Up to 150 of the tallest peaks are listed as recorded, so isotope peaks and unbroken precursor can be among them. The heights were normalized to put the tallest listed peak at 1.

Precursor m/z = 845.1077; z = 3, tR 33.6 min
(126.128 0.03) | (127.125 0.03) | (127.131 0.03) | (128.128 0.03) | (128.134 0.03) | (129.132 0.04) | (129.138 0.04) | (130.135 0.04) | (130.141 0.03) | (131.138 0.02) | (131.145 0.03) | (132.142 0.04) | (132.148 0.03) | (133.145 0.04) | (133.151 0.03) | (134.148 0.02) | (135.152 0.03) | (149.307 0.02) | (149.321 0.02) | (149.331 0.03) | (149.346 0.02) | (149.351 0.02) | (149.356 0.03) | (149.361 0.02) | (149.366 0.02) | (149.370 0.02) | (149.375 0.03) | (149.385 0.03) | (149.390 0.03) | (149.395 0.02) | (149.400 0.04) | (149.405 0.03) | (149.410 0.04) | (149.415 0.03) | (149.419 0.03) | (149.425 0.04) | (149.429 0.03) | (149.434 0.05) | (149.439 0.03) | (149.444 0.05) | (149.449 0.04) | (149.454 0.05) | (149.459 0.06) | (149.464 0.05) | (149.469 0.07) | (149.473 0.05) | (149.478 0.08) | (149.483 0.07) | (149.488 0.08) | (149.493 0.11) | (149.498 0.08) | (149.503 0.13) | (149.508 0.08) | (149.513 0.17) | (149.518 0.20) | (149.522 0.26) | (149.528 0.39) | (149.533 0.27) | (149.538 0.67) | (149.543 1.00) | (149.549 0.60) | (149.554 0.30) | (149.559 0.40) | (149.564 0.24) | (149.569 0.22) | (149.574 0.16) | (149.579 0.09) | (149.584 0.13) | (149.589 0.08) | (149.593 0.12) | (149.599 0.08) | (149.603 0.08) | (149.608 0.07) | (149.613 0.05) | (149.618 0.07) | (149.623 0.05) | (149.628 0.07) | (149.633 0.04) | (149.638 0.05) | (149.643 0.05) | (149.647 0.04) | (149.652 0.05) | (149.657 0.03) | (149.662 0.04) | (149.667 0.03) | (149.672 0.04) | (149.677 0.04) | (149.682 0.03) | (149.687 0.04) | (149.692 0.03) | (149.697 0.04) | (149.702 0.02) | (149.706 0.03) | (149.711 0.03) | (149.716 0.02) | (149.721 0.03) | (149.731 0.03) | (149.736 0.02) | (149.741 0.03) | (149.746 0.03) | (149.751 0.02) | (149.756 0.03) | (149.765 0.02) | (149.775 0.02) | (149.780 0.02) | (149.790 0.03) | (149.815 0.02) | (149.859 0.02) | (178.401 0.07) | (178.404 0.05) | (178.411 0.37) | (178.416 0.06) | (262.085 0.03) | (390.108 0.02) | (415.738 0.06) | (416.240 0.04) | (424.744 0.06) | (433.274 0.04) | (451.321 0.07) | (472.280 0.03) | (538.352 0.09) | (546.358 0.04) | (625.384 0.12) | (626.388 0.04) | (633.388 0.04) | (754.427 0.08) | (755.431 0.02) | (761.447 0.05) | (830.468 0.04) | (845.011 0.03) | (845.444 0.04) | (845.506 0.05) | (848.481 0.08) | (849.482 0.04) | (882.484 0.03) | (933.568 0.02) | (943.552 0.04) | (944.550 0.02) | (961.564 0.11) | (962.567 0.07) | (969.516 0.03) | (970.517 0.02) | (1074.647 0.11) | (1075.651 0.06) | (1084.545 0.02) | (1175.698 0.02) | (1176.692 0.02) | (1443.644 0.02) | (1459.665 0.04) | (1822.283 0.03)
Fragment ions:
mz,ion
451.32,y1 +K(tmtpro)
538.35,y2 +S
625.38,y3 +S
754.43,y4 +E
882.48,y5 +Q
969.52,y6 +S
1084.55,y7 +D
1459.67,y10 +TC(cam)N
433.27,b1 +(tmtpro)-Q
546.36,b2 +L
633.39,b3 +S
761.45,b4 +Q
848.48,b5 +S
961.56,b6 +L
1074.65,b7 +I
1175.70,b8 +T
830.47,b5-H2O
943.55,b6-H2O
933.57,a6
126.13,reporter ion
127.13,reporter ion
127.13,reporter ion
128.13,reporter ion
128.13,reporter ion
129.13,reporter ion
129.14,reporter ion
130.14,reporter ion
130.14,reporter ion
131.14,reporter ion
131.15,reporter ion
132.14,reporter ion
132.15,reporter ion
133.15,reporter ion
133.15,reporter ion
134.15,reporter ion
135.15,reporter ion
626.39,y3 iso1
755.43,y4 iso1
849.48,b5 iso1
944.55,b6-H2O iso1
962.57,b6 iso1
970.52,y6 iso1
1075.65,b7 iso1
1176.69,b8 iso1
Putative peptide: (tmtpro)-QLSQSLITC(cam)NDSQESSK(tmtpro)
ID confidence: 0.90
PTMs: a TMTpro tag on the N-terminus, carbamidomethylation on C9 and a TMTpro tag on K17 | Formula: C92[13C]14H179N25[15N]4O39S | Matched intensity: 17% | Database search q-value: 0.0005 | Taxon: Homo sapiens | Measured neutral mass: 2532.301 Da | Cleavage: one end was not made by the enzyme | Stretches of unproven order: C9-N10

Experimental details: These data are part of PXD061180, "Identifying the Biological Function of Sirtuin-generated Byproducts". The biological material was derived from Homo sapiens. Experimental condition: strain: HCT116; material: cell lysate; extract: soluble fraction after 48-58 °C heat gradient; multiplexed treatments: water control, O-acetyl-ADP-ribose, ADP-ribose, nicotinamide, NAD, AMP (1 mM each). Proteins were proteolysed with trypsin. Acquired on Orbitrap Fusion Lumos with HCD.